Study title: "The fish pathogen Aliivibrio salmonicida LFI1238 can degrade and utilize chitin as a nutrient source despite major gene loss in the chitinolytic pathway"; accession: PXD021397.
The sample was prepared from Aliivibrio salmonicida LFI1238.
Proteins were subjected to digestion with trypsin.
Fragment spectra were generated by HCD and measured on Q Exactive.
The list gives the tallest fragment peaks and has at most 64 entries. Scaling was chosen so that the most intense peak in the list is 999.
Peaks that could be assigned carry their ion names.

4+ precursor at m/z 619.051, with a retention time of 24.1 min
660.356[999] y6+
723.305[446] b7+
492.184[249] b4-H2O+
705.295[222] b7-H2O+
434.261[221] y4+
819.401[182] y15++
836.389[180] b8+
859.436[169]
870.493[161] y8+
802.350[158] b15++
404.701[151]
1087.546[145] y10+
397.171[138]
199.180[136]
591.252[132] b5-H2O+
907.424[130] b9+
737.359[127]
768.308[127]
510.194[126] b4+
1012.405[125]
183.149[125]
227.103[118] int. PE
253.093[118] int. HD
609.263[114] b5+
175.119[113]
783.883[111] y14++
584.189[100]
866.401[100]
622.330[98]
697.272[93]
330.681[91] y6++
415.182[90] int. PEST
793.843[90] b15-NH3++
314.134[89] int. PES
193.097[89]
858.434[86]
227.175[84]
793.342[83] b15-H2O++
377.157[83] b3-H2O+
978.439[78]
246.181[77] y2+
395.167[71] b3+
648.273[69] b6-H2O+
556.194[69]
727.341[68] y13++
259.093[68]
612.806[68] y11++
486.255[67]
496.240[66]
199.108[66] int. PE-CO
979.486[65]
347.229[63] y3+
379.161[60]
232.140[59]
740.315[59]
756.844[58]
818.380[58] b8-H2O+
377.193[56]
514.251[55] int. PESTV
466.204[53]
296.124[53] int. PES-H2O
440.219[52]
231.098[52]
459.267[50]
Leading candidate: EQHDVGGIAIDNHGC[Carbamidomethyl]PLPESTVK
Probability: 99%
Other candidates: none close
Formula: C104H165N31O37S
Theoretical neutral mass: 2472.1703 Da
Explained intensity: 64%
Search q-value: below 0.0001
From protein: 3-isopropylmalate dehydrogenase (leuB, B6ELJ9)
Residues: 42-64
Observed mass: 2472.175 Da